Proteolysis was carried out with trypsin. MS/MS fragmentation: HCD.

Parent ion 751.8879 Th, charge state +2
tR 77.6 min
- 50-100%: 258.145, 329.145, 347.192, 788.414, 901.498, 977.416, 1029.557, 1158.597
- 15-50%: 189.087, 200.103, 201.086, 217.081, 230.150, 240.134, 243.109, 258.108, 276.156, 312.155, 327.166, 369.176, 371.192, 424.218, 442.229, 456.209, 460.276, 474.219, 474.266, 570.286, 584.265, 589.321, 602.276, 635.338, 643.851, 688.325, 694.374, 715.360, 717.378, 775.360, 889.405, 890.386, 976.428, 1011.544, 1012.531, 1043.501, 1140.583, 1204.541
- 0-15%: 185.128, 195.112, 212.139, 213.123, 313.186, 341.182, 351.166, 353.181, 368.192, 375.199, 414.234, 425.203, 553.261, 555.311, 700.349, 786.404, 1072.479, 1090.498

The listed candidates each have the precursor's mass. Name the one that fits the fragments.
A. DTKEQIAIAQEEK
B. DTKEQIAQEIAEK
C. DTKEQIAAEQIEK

B - DTKEQIAQEIAEK. Matched b and y ions stand at 13 for A, 17 for B and 13 for C.

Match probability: 99%
Ion assignments:
  185.128 internal IA
  189.087 a2
  200.103 internal AQ
  201.086 internal AE
  212.139 internal TK-18
  217.081 b2
  230.150 internal TK
  258.108 internal EQ
  258.145 y2-18
  276.156 y2
  313.186 internal QIA
  327.166 b3-18
  329.145 internal AQE
  347.192 y3
  353.181 internal EQI-18
  371.192 internal EQI
  442.229 internal EQIA
  456.209 b4-18
  460.276 y4
  474.219 b4
  570.286 b10-17(2+)
  584.265 b5-18
  589.321 y5
  602.276 b5
  635.338 y11-17(2+)
  643.851 y11(2+)
  694.374 y12(2+)
  700.349 y6-17
  715.360 b6
  717.378 y6
  786.404 b7
  788.414 y7
  901.498 y8
  1011.544 y9-18
  1012.531 y9-17
  1029.557 y9
  1043.501 b9
  1140.583 y10-18
  1158.597 y10